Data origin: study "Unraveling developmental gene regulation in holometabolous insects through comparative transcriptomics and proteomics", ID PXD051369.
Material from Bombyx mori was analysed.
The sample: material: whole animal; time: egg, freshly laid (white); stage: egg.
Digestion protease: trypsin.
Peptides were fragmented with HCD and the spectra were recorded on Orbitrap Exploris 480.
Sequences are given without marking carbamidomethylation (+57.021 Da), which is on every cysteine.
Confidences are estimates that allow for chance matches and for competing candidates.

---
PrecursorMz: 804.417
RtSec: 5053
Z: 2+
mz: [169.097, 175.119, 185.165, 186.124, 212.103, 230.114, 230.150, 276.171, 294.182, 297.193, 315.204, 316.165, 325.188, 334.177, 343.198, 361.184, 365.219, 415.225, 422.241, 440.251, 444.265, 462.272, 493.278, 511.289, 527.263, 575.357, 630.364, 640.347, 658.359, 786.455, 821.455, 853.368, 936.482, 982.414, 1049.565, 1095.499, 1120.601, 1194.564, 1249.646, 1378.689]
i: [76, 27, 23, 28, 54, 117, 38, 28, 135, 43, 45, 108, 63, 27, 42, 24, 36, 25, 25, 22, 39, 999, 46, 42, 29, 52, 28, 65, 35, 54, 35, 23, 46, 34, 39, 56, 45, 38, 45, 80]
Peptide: TKEEALDILQEYR (0.90)
PTMs: none; Intensity explained: 13%; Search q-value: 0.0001; Measured neutral mass: 1606.819 Da; Order not shown by the fragments: T1-K2, I8-Y12
Explained peaks: 1378.689 [y11+] | 936.482 [y7+] | 1249.646 [y10+] | 1120.601 [y9+] | 1049.565 [y8+] | 230.150 [b2+] | 821.455 [y6+] | 175.119 [y1+]
Probable co-eluting peptide: VTDVVLETEFDGER/2 at m/z 804.89, with 361.184 [y3+] | 853.368 [y7+] | 982.414 [y8+] | 1095.499 [y9+] | 1194.564 [y10+]